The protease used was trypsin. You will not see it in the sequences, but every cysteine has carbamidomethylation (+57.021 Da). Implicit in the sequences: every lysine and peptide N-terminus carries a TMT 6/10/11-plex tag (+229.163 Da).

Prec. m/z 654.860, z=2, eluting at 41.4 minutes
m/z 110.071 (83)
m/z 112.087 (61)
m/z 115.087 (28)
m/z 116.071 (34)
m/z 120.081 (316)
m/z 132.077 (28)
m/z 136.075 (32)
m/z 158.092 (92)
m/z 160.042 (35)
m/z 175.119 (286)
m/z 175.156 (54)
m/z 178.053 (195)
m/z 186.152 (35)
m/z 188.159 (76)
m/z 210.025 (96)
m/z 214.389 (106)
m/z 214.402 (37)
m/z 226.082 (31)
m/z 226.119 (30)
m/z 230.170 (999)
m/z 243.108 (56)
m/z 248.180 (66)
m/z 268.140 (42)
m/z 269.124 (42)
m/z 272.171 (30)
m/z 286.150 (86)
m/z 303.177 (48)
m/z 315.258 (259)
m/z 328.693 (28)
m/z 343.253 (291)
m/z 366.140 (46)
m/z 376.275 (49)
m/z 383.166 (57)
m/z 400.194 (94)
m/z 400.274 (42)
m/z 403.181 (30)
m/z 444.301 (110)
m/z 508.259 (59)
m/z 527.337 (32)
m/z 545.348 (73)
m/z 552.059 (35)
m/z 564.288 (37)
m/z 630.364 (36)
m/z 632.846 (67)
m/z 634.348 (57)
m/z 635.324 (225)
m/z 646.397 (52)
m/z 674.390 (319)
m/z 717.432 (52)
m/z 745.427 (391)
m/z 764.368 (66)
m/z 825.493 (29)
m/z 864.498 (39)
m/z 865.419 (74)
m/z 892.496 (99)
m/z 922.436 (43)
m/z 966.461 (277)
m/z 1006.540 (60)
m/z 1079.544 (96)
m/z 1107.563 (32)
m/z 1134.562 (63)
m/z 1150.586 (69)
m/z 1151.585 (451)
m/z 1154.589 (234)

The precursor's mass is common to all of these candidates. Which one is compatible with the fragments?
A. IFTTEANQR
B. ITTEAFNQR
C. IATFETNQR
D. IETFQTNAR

ITTEAFNQR, option B. Count the b and y ions that match: 6 for A, 14 for B, 6 for C and 3 for D.

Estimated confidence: firm, 99%
Peak assignments:
- 230.170: cleaved tag
- 745.427: b5
- 674.390: b4
- 120.081: immonium F
- 343.253: b1
- 175.119: y1
- 966.461: y8
- 315.258: a1
- 635.324: y5
- 444.301: b2
- 892.496: b6
- 400.194: y3-NH3
- 158.092: y1-NH3
- 286.150: y2-NH3
- 865.419: y7
- 545.348: b3
- 764.368: y6
- 112.087: immonium R-NH3
- 1006.540: b7
- 243.108: internal-NQ
- 646.397: a4
- 717.432: a5
- 303.177: y2
- 864.498: a6
- 564.288: y4
- 527.337: b3-H2O
- 403.181: internal-TTEA